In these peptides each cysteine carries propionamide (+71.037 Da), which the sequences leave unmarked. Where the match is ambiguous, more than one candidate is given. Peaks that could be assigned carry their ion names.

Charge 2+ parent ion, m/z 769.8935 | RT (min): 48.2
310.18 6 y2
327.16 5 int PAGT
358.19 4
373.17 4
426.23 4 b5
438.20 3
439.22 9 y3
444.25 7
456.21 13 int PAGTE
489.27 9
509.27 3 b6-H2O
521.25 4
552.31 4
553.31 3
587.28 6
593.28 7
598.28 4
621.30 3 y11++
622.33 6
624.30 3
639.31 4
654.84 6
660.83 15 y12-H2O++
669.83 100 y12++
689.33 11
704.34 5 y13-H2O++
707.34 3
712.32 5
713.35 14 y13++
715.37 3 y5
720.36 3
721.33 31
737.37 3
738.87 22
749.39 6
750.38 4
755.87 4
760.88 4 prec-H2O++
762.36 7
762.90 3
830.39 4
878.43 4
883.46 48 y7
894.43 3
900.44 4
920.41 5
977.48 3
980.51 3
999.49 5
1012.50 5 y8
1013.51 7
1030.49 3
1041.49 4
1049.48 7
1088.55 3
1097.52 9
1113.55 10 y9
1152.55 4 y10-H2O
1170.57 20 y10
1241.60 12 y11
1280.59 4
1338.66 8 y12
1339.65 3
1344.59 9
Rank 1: ISPAGTEPAYIEYK
Conf.: 99%
Modified residues: none
Molecular formula: C71H107N15O23
Calculated monoisotopic mass: 1537.7664 Da
Precursor mass error: +3.9 ppm
Explained intensity: 53%
Bonds covered: 10 of 13
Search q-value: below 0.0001
From protein: Disco-interacting protein 2 homolog B (DIP2B, Q9P265)
Location: 506-519
Neutral mass: 1537.772 Da
Peptide ends: one end was not made by the enzyme
Order taken from the database: P8-A9, Y10-I11, Y13-K14

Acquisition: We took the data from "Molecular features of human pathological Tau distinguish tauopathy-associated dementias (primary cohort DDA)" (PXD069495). The analysed material came from Homo sapiens. Conditions of this sample: material: cerebral cortex; clinical group: chronic traumatic encephalopathy; extract: sarkosyl-insoluble fraction. Protease for the digest: trypsin. These spectra were measured on timsTOF Pro.